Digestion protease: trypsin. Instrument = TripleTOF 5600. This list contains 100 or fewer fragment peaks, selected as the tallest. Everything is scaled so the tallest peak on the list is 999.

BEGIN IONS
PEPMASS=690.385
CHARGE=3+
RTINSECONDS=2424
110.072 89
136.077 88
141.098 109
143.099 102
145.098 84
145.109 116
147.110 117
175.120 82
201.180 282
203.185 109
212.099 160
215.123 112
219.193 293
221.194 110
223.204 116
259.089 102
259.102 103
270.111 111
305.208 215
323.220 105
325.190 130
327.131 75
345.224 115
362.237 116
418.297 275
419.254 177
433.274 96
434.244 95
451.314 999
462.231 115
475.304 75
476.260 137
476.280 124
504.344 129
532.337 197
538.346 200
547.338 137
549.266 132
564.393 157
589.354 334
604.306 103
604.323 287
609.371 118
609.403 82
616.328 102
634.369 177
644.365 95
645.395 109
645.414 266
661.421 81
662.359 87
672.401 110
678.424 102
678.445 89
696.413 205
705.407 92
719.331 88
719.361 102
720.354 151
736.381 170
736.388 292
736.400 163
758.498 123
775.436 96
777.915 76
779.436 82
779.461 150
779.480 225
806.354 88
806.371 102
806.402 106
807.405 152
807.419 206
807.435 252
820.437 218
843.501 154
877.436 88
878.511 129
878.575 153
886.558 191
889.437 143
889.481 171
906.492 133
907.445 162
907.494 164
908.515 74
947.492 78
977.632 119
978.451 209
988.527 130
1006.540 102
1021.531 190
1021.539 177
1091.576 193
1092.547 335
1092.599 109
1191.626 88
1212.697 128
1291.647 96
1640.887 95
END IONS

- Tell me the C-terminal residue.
  Lysine, symbol K.

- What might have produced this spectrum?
  [+304.2054]-GINM[+15.9949]AVDAVVTNLK[+304.2054]
ID confidence: 0.99
Next best: none found

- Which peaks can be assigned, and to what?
  y1 (451.314), y2 (564.393), y3 (678.445), y4 (779.480), y5 (878.575), y6 (977.632), b1 (362.237), b3 (589.354), b4 (736.400), b5 (807.435), b6 (906.492), b7 (1021.531), b8 (1092.547), b9 (1191.626), y3-NH3 (661.421), b4-NH3 (719.361), b6-NH3 (889.481), a5 (779.436)

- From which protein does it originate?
  Chaperonin CPN60-2 (Ahy_B09g098392, A0A444XRR7), residues 150 to 163; number of other genes with the same peptide: 3.

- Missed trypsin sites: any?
  None present.